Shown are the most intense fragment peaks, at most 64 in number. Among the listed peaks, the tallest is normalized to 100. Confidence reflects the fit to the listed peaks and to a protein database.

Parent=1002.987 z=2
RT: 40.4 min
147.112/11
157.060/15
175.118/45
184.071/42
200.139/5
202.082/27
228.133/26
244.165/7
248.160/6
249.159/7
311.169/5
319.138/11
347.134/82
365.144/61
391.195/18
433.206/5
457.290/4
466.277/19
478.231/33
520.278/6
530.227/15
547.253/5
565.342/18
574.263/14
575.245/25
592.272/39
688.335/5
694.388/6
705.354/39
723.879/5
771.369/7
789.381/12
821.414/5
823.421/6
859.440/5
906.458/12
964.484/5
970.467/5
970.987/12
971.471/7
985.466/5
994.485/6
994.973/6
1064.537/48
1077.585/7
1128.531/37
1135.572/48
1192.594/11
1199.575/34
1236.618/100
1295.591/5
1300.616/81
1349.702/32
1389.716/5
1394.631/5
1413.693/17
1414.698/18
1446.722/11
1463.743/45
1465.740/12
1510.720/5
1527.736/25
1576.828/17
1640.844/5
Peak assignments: y1 at 175.12; y3 at 466.28; y4 at 565.34; y5 at 694.39; y6 at 823.42; y7 at 970.47; y9 at 1128.53; y10 at 1199.58; y11 at 1300.62; y12 at 1413.69; y13 at 1527.74; y14 at 1640.84; b2 at 202.08; b3 at 365.14; b4 at 478.23; b5 at 592.27; b6 at 705.35; y9-CH4SO at 1064.54; y10-CH4SO at 1135.57; y11-CH4SO at 1236.62; y12-CH4SO at 1349.70; y13-CH4SO at 1463.74; y13-NH3 at 1510.72; y14-CH4SO at 1576.83; b2-H2O at 184.07; b3-H2O at 347.13; b5-H2O at 574.26; b5-NH3 at 575.25; b6-NH3 at 688.34; b7-NH3 at 789.38; b8-H2O at 859.44; precursor-CH4SO(2+) at 970.99; precursor-NH3(2+) at 994.49; int(LN-CO) at 200.14; int(LN) at 228.13; int(YLN) at 391.20; int(EVYK) at 520.28; y12+i at 1414.70
Proposed sequence: [Carbamidomethyl]-GSYLNITAGTM[Oxidation]EEVYKR
Confidence: favoured, 70%

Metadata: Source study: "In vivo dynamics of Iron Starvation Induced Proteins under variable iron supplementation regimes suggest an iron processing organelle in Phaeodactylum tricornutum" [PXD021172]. Sample: Phaeodactylum tricornutum. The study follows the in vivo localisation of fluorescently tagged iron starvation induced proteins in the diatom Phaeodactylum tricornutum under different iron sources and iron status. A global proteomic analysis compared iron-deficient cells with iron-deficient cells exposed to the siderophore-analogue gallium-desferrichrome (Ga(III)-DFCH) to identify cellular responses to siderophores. Recorded for this sample: material: cells. Digestion was done with trypsin. Source instrument: Q Exactive Plus.